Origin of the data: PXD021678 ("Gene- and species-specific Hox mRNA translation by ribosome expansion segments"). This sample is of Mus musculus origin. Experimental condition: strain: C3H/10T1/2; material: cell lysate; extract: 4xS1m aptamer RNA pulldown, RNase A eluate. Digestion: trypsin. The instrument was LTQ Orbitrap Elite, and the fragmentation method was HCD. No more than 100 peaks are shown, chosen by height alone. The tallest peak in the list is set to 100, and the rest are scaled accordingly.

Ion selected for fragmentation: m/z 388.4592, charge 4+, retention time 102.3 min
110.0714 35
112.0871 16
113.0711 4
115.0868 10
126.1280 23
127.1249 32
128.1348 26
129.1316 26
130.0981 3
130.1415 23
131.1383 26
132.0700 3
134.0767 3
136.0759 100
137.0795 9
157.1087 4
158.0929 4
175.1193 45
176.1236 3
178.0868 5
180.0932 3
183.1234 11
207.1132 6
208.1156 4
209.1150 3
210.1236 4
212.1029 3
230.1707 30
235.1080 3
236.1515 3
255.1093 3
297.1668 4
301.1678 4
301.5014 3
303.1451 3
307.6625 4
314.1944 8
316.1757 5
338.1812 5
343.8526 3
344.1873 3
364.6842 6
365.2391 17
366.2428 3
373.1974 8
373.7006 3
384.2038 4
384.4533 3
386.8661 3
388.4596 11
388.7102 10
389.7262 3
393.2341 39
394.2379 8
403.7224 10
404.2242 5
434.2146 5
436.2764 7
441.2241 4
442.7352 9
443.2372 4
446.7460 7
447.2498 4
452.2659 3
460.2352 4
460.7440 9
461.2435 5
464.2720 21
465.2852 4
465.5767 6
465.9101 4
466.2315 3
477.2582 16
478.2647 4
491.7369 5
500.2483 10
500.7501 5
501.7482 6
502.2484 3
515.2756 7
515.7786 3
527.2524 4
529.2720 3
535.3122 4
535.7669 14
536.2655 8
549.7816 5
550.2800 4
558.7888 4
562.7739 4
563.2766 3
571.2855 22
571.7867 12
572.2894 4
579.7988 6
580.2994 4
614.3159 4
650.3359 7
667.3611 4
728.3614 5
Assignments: 175.1193 y1 +R, 316.1757 y4^2 +HYR, 373.1974 y5^2 +N, 301.1678 y6^3 +R, 579.7988 y9^2 +AAD, 393.2341 b1 +(tmt)-Y, 464.2720 b2 +A, 535.3122 b3 +A, 650.3359 b4 +D, 403.7224 b5^2 +R, 460.7440 b6^2 +N, 529.2720 b7^2 +H, 157.1087 y1-H2O, 158.0929 y1-NH3, 314.1944 y2-NH3, 477.2582 y3-NH3, 614.3159 y4-NH3, 307.6625 y4-NH3^2, 728.3614 y5-NH3, 364.6842 y5-NH3^2, 442.7352 y6-NH3^2, 500.2483 y7-NH3^2, 535.7669 y8-NH3^2, 571.2855 y9-NH3^2, 365.2391 a1, 436.2764 a2, 384.2038 precursor-NH3^4, 388.4596 precursor^4, 110.0714 imm(H), 112.0871 imm(R-NH3), 136.0759 imm(Y), 230.1707 whole tag, 126.1280 tag reporter, 127.1249 tag reporter, 128.1348 tag reporter, 129.1316 tag reporter, 130.1415 tag reporter, 131.1383 tag reporter, 137.0795 imm(Y) M+1, 176.1236 y1 M+1, 301.5014 y6^3 M+1, 366.2428 a1 M+1, 373.7006 y5^2 M+1, 384.4533 precursor-NH3^4 M+1, 388.7102 precursor^4 M+1, 394.2379 b1 M+1, 404.2242 b5^2 M+1, 443.2372 y6-NH3^2 M+1, 461.2435 b6^2 M+1, 478.2647 y3-NH3 M+1, 500.7501 y7-NH3^2 M+1, 536.2655 y8-NH3^2 M+1, 571.7867 y9-NH3^2 M+1, 572.2894 y9-NH3^2 M+2, 580.2994 y9^2 M+1
Peptide candidates: {"(tmt)-YAADRNHYRR": 0.99}
Calculated mass: 1549.8065 Da
Mass error: +0.8 ppm
Matched intensity: 80%
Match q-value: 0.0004
Protein match: Y-box-binding protein 1 (Ybx1, P62960)
Organism: Mus musculus
Precursor neutral mass: 1549.808 Da
Residues the ladder does not order: Y8-R9